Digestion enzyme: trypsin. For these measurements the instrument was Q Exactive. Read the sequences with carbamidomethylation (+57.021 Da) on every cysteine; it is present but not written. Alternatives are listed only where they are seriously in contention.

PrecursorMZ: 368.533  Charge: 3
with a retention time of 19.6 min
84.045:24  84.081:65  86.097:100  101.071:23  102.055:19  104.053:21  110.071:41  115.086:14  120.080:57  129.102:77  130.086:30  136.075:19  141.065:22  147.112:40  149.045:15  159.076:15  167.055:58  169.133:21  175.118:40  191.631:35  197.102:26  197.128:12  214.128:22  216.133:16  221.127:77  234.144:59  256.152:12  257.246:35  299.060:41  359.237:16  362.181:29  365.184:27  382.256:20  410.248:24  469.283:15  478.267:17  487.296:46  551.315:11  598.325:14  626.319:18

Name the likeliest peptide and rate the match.
GRPVSELMSK (0.99)

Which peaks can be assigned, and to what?
imm E-H2O = 84.045; imm K-NH3 = 84.081; imm L/I = 86.097; imm E = 102.055; imm M = 104.053; y1-H2O = 129.102; y1-NH3 = 130.086; y1 = 147.112; b2-NH3 = 197.102; b2 = 214.128; y2-H2O = 216.133; y2 = 234.144; y3 = 365.184; a4 = 382.256; b4 = 410.248; y4 = 478.267; a6 = 598.325; b6 = 626.319

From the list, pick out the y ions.
y1, y2, y3 and y4.

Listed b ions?
b2, b4 and b6.

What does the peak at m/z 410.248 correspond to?
The annotation at m/z 410.248 is b4, which stands for the first 4 residues (GRPV), charge 1+.